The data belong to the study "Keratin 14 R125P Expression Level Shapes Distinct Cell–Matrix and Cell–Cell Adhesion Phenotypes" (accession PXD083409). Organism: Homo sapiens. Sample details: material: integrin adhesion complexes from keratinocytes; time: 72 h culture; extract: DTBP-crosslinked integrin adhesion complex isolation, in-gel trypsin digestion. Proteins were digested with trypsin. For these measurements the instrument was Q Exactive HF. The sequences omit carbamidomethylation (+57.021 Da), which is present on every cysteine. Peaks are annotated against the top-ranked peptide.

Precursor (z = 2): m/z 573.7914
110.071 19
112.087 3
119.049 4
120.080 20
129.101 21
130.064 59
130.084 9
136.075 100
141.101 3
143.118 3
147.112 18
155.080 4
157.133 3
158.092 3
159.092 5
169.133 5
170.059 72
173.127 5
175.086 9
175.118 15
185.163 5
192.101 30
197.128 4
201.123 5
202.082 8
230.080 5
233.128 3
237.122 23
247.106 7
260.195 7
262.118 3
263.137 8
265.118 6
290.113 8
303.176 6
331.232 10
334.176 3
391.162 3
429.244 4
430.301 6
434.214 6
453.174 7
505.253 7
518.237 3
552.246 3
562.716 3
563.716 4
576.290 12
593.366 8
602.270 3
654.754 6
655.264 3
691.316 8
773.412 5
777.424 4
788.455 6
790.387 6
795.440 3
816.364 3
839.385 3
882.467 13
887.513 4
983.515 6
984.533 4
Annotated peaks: 147.112 is y1, 260.195 is y2, 331.232 is y3, 430.301 is y4, 593.366 is y5, 795.440 is y6, 882.467 is y7, 983.515 is y8, 265.118 is b2, 816.364 is b6, 129.101 is y1-H2O, 130.084 is y1-NH3, 247.106 is b2-H2O, 237.122 is a2, 334.176 is int. YVA, 391.162 is int. TSW[+15.9949], 453.174 is int. SW[+15.9949]Y, 552.246 is int. SW[+15.9949]YV, 136.075 is immonium Y, 159.092 is immonium W
Ranked matches:
#1 YTSW[+15.9949]YVALK, fairly high
PTMs: oxidation on W4
Elemental formula: C56H79N11O15
Calculated monoisotopic mass: 1145.5757 Da
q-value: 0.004
From protein: Fibroblast growth factor 2 (FGF2, P09038)
Location: 253-261
Taxon: Homo sapiens
Precursor neutral mass: 1145.568 Da